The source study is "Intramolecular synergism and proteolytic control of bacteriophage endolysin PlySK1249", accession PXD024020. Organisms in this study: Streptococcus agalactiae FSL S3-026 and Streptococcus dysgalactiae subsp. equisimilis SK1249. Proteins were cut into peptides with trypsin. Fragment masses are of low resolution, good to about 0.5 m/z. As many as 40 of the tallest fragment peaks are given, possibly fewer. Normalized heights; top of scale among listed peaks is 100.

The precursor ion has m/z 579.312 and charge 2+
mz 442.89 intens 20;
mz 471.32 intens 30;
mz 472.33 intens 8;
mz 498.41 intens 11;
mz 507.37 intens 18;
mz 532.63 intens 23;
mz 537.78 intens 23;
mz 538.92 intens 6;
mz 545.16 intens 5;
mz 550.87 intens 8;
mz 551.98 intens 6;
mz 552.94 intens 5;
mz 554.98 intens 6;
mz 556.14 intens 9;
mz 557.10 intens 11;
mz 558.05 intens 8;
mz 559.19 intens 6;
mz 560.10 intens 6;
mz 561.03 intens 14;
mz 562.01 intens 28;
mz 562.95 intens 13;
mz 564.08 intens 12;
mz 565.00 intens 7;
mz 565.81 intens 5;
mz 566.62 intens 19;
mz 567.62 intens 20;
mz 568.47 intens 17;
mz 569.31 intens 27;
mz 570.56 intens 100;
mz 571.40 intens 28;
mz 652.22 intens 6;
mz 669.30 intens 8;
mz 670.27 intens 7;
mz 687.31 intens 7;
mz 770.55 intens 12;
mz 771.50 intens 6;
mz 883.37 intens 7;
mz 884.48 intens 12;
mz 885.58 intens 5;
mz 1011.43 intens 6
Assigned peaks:
m/z 471.32: y4
m/z 770.55: y7
m/z 884.48: y8
m/z 442.89: y8(2+)
m/z 507.37: y9(2+)
m/z 550.87: y10(2+)
m/z 687.31: b7
m/z 883.37: b9
m/z 1011.43: b10
m/z 556.14: b6-H2O
m/z 557.10: b6-NH3
m/z 669.30: b7-H2O
m/z 570.56: prec-H2O(2+)
m/z 472.33: y4 13C
m/z 771.50: y7 13C
m/z 885.58: y8 13C
Likeliest peptide: GSENGELPVKK
Confidence: 99%
Calculated mass: 1156.6088 Da
Share of listed intensity explained: 46%
Precursor neutral mass: 1156.609 Da
Stretches of unproven order: G5-L7, P8-V9